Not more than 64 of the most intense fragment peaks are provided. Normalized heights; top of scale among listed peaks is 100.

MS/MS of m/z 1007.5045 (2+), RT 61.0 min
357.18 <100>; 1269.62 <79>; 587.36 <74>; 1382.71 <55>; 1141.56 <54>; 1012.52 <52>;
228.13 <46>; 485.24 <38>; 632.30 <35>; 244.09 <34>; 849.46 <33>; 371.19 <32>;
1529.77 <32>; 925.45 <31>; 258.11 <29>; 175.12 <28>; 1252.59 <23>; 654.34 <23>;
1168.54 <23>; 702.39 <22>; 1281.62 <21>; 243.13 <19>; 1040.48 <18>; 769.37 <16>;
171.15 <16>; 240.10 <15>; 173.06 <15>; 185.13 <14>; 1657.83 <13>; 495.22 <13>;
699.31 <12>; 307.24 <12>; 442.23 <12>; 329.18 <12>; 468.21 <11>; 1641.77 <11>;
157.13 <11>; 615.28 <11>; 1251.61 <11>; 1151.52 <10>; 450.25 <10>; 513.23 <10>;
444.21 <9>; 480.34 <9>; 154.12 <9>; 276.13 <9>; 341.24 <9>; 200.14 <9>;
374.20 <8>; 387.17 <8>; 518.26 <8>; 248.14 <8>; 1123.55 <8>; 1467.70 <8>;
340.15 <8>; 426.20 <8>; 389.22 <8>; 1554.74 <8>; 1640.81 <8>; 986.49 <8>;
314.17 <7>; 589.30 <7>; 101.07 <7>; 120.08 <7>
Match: [+43.0058]-ALEQFLQEYFDGNLKR (0.85)
Molecular formula: C91H136N24O28
Mass error: -0.6 ppm
Explained intensity: 69%
Cleavages seen: 11 of 15
Taxon: Mus musculus
Measured neutral mass: 2012.994 Da
Residues whose order the peaks leave open: A1-L2, G12-K15
Ions assigned: 357.18 b3, 1269.62 y10, 587.36 y5, 1382.71 y11, 1141.56 y9, 1012.52 y8, 228.13 b2, 485.24 b4, 632.30 b5, 849.46 y7, 371.19 int. LEQ, 1529.77 y12, 258.11 int. EQ, 175.12 y1, 1252.59 y10-NH3, 702.39 y6, 243.13 int. LE, 240.10 int. EQ-H2O, 173.06 int. DG, 1657.83 y13, 329.18 a3, 468.21 b4-NH3, 615.28 b5-NH3, 1251.61 y10-H2O, 276.13 int. QF, 200.14 a2, 518.26 int. LEQF, 248.14 int. QF-CO, 1123.55 y9-H2O, 389.22 int. QFL, 1640.81 y13-NH3, 101.07 immonium Q, 120.08 immonium F

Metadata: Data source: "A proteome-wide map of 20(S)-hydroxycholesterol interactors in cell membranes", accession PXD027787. Sample: Mus musculus. Sample conditions: strain: NIH3T3; material: cell lysate; extract: biotinylated 20(S)-hydroxycholesterol probe pulldown. Protease: trypsin. Ions fragmented via HCD.